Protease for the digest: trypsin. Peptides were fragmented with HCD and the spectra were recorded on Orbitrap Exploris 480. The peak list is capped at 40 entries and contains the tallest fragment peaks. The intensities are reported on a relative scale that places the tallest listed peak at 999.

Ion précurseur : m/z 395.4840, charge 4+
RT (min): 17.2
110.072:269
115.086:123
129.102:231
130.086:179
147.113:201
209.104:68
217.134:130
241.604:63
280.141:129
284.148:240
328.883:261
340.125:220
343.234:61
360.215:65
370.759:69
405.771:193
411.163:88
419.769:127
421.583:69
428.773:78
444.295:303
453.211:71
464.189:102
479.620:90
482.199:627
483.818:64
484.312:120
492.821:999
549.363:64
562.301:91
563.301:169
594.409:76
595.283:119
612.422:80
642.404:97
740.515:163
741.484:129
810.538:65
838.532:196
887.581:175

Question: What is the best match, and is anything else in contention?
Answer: AAHSDIPFKRLPVK [firm]

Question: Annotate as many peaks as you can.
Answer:
ion	m/z
y1	147.11
y3	343.23
y5	612.42
y6	740.52
y6 2+	370.76
y7	887.58
y7 2+	444.30
y8 2+	492.82
y8 3+	328.88
y9 2+	549.36
y12 3+	479.62
b3	280.14
b5	482.20
b5 2+	241.60
b6	595.28
b10 2+	562.30
y1-H2O	129.10
y1-NH3	130.09
y8-NH3 2+	484.31
b5-H2O	464.19
a2	115.09
internal-AH	209.10
internal-HSD	340.13
internal-AHSD	411.16
internal-HSDI	453.21
internal-PFKRL	642.40
Imm-H	110.07